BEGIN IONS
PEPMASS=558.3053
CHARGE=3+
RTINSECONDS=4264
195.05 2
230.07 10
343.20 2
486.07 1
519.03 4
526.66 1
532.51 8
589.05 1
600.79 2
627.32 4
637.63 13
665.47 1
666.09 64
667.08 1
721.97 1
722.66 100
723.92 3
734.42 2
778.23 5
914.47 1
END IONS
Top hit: TQIGPSGGLKGYLRPE
ID confidence: high, 90%
Calculated mass: 1671.8944 Da; Error: -0.2 ppm; Matched intensity: 84%; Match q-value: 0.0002; Source protein: Putative glycine--tRNA ligase (grs1, Q10179); Measured neutral mass: 1671.894 Da; Order not shown by the fragments: T1-Q2, P5-K10, G11-E16
Peaks accounted for:
  734.42 y6
  637.63 y12++
  666.09 y13++
  722.66 y14++
  230.07 b2
  343.20 b3

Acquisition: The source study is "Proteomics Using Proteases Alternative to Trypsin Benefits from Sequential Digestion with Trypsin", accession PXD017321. The sample originates from Schizosaccharomyces pombe OY26. Experimental condition: strain: oy26; material: whole cell lysate; extract: in-gel digest with GluC. Proteolysis: Glu-C. For these measurements the instrument was LTQ Orbitrap Elite and fragmentation was done by CID. The fragment scans are low resolution (about ±0.5 m/z).